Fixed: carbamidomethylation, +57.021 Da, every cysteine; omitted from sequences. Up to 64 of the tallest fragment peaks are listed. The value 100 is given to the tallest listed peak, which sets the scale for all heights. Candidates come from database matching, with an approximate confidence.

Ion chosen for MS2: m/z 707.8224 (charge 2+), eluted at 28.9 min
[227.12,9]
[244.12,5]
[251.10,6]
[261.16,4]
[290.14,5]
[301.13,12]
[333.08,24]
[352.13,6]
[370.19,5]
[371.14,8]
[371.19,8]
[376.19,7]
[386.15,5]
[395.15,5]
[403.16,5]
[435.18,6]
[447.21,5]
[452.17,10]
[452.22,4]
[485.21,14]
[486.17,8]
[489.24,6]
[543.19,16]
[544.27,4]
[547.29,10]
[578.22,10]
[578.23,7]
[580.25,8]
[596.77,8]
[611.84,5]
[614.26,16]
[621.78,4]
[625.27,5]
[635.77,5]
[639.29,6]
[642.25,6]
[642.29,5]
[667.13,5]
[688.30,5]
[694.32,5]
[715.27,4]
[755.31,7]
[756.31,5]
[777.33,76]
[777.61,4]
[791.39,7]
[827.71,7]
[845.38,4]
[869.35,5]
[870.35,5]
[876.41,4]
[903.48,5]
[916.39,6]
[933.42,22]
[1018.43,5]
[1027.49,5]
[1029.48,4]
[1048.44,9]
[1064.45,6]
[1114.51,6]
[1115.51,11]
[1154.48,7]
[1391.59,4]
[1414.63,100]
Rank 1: HYSGYFNVADNK, probability 0.90
Modifications: none
Formula: C64H87N17O20
Share of listed intensity explained: 28%
Backbone bonds with an ion: 8 of 11
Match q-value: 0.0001
Source protein: Carboxypeptidase (ctsa, A0A6P6PMG7)
Neutral mass: 1413.630 Da
Residues whose order the peaks leave open: G4-F6, N11-K12
Ions assigned: y2 261.16 | b2 301.13 | y3 376.19 | b7²⁺ 435.18 | y4 447.21 | y11²⁺ 639.29 | b6 755.31 | b7 869.35 | b7 13C 870.35 | y9 1027.49 | y10 1114.51 | b10 1154.48 | prec 1414.63

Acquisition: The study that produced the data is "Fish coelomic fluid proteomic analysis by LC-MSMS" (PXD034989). Protease for the digest: trypsin. The mass spectrometer used for acquisition was timsTOF Pro.